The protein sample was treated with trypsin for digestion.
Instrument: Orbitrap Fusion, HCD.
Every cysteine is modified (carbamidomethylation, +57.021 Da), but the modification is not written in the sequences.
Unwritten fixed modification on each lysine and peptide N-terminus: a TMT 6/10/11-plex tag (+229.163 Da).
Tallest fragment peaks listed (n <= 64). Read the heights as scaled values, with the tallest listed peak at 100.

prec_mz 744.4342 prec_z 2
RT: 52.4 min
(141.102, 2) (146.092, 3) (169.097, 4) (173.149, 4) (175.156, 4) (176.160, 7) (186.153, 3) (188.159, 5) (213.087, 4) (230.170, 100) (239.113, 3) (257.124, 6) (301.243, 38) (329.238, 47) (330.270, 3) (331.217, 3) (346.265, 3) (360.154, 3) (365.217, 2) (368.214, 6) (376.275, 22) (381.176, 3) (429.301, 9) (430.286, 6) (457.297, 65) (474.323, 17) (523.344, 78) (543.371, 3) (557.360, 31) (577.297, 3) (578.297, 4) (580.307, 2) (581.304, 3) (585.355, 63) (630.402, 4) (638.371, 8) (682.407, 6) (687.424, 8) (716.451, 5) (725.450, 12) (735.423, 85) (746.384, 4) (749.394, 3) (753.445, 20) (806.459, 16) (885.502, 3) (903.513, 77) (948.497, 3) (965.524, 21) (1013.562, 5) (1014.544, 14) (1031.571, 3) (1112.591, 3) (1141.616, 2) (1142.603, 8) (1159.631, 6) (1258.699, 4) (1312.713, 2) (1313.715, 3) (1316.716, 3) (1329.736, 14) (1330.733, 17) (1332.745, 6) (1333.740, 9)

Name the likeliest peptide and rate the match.
VQQPAPDFK
P(correct): 99%

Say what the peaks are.
ion	m/z
intact tag	230.170
y4	735.423
y2	523.344
y6	903.513
b2	457.297
b3	585.355
b1	329.238
a1	301.243
a3	557.360
y1	376.275
b7	965.524
b5	753.445
y5	806.459
y7-17	1014.544
a5	725.450
a2	429.301
y3	638.371
y8-17	1142.603
y8	1159.631
y4(2+)	368.214
b4	682.407
int(QQ)	257.124
y7-18	1013.562
int(PD)	213.087
int(PA)	169.097
b8	1112.591
y7	1031.571
int(PAPD)	381.176
y6-18	885.502
b7-17	948.497
int(PDF)	360.154
int(PA-28)	141.102
y8-18	1141.616

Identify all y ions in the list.
y1, y2, y3, y4, y5, y6, y7 and y8.

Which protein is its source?
Thioredoxin-dependent peroxide reductase, mitochondrial (Prx3, Q9VEJ0), residues 42 to 50.

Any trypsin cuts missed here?
No.